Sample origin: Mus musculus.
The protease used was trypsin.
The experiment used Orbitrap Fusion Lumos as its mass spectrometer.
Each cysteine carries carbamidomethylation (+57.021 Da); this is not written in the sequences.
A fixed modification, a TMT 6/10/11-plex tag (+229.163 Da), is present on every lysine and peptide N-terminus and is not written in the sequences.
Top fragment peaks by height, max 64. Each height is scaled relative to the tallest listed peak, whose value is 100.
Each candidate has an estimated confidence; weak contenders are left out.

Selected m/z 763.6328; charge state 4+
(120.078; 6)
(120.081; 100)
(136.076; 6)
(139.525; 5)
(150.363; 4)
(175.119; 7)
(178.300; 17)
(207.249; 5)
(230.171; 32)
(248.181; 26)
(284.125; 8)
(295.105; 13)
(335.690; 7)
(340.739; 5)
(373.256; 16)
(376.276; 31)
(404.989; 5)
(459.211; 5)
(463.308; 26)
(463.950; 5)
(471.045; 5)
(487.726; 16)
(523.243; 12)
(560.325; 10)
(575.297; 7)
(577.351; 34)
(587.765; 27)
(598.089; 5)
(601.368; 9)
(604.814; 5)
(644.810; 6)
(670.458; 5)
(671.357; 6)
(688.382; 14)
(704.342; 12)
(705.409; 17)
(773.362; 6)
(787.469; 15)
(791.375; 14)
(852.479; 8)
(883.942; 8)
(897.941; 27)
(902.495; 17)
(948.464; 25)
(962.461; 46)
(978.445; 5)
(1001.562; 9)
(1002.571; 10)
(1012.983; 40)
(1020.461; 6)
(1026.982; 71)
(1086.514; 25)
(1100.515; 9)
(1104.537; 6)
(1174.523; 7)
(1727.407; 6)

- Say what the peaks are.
  - y1+ +K, 376.276
- y2+ +S, 463.308
- y3+ +N, 577.351
- y4+ +Q, 705.409
- y5+ +F, 852.479
- b4+, 575.297
- b5+ +E, 704.342
- b6+ +S, 791.375
- b9+ +IEA, 1104.537
- b14++, 897.941
- b15++ +E, 962.461
- b16++ +E, 1026.982
- b17++ +F, 1100.515
- y3-NH3+, 560.325
- y4-NH3+, 688.382
- b6-H2O+, 773.362
- ESIE internal, 459.211
- F immonium, 120.081
- Y immonium, 136.076
- whole tag, 230.171

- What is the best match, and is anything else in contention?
  GNSSESIEAIREYEEEFFQNSK
Est. probability: 0.99
Not ruled out: none found